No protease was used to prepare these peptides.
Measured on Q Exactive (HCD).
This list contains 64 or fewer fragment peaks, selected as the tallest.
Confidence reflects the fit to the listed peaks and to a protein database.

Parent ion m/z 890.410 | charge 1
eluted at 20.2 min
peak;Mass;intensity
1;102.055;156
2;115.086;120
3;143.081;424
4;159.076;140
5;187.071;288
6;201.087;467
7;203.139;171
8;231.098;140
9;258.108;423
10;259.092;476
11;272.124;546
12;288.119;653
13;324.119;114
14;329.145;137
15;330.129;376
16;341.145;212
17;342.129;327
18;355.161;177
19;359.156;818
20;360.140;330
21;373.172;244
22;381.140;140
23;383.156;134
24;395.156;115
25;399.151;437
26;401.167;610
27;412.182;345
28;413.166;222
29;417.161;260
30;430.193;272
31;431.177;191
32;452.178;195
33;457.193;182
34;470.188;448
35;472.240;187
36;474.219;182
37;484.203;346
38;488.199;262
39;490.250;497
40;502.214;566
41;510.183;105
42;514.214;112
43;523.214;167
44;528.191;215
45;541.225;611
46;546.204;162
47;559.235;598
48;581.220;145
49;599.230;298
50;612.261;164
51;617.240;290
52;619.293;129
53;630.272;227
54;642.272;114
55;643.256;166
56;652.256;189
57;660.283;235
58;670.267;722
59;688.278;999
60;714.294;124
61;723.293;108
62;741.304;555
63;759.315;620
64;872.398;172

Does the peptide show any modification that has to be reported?
No, none to report.

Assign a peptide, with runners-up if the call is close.
AAEETGEAL
Conf.: confident, 99%

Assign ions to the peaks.
imm. E at 102.055 | a2 at 115.086 | b2 at 143.081 | int TG at 159.076 | int GE at 187.071 | int AE at 201.087 | y2 at 203.139 | int ET at 231.098 | int GEA at 258.108 | int EE at 259.092 | b3 at 272.124 | int ETG at 288.119 | int AEE at 330.129 | int EET-H2O at 342.129 | int TGEA at 359.156 | int EET at 360.140 | a4 at 373.172 | b4-H2O at 383.156 | b4 at 401.167 | int EETG at 417.161 | int AEET at 431.177 | y5-H2O at 472.240 | a5 at 474.219 | b5-H2O at 484.203 | y5 at 490.250 | b5 at 502.214 | b6-H2O at 541.225 | b6 at 559.235 | y6 at 619.293 | a7 at 660.283 | b7-H2O at 670.267 | b7 at 688.278 | b8-H2O at 741.304 | b8 at 759.315 | precursor-H2O at 872.398